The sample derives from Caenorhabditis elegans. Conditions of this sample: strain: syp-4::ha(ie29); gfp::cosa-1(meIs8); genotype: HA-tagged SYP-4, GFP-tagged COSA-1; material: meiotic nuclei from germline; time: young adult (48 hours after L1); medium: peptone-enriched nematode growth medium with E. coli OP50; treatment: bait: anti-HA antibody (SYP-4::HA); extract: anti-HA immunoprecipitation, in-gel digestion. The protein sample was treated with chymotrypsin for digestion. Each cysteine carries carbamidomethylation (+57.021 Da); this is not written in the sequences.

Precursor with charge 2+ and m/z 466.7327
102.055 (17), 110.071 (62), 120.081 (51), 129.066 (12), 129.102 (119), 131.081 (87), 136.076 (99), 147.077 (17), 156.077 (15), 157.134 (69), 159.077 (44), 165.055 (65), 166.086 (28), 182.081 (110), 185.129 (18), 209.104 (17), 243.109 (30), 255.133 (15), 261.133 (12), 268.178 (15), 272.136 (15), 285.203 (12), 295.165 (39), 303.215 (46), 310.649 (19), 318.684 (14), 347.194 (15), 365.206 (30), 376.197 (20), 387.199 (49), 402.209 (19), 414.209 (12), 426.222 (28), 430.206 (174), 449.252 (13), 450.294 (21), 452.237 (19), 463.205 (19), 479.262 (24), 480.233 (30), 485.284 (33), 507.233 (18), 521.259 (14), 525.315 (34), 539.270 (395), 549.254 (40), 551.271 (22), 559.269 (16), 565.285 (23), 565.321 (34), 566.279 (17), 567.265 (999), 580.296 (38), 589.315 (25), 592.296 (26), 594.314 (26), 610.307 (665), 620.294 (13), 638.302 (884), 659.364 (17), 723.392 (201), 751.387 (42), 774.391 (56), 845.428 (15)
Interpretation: SADRHAIY (0.99)
Mods: none | Formula: C40H61N13O13 | Calculated mass: 931.4512 Da | Backbone bonds with an ion: 7 of 7 | Species: Caenorhabditis elegans | Neutral mass: 931.451 Da
Assignments: 182.081 y1; 295.165 y2; 659.364 y5; 774.391 y6; 845.428 y7; 159.077 b2; 430.206 b4; 567.265 b5; 638.302 b6; 751.387 b7; 376.197 b7^2; 414.209 y7-H2O^2; 549.254 b5-H2O; 620.294 b6-H2O; 310.649 b6-H2O^2; 131.081 a2; 402.209 a4; 539.270 a5; 610.307 a6; 723.392 a7; 157.134 int. AI-CO; 185.129 int. AI; 209.104 int. HA; 272.136 int. DR; 365.206 int. RHA; 480.233 int. ADRH; 110.071 immonium H; 136.076 immonium Y